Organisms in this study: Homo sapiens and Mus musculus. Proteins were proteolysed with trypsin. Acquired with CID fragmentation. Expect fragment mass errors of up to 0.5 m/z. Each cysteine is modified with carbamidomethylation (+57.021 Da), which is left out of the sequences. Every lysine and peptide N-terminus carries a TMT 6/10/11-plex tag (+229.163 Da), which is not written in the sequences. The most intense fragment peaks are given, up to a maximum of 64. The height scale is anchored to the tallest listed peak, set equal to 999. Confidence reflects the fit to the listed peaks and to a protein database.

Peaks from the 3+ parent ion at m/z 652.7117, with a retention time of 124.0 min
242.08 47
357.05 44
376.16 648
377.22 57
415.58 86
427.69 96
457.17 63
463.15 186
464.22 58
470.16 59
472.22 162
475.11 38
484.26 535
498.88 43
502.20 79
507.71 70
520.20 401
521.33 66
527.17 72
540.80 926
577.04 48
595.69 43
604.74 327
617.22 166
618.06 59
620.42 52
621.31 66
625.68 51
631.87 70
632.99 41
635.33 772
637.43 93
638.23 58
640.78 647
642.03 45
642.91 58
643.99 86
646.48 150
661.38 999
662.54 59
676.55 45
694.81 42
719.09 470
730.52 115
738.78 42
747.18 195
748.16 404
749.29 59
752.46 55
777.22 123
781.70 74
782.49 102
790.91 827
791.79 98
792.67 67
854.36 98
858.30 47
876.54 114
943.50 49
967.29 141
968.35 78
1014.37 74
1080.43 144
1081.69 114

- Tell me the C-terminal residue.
  Lysine, i.e. K.

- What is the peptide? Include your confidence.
  QVDGPQLLQLDGSK
Confidence in the match: 99%

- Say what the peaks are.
  376.16 = y1, 463.15 = y2, 520.20 = y3, 635.33 = y4, 748.16 = y5, 876.54 = y6, 457.17 = b2, 854.36 = b6, 427.69 = b6++, 967.29 = b7, 484.26 = b7++, 1080.43 = b8, 540.80 = b8++, 604.74 = b9++, 661.38 = b10++, 719.09 = b11++, 747.18 = b12++, 790.91 = b13++, 502.20 = y3-H2O, 617.22 = y4-H2O, 858.30 = y6-H2O, 377.22 = y1 isotope, 464.22 = y2 isotope, 521.33 = y3 isotope, 618.06 = y4-H2O isotope, 749.29 = y5 isotope, 968.35 = b7 isotope

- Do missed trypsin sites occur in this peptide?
  Count: 0.

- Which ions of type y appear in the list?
  y1, y2, y3, y4, y5 and y6.

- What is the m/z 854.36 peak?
  mz=854.36; ion=b6; description=the first 6 residues (QVDGPQ), charge 1+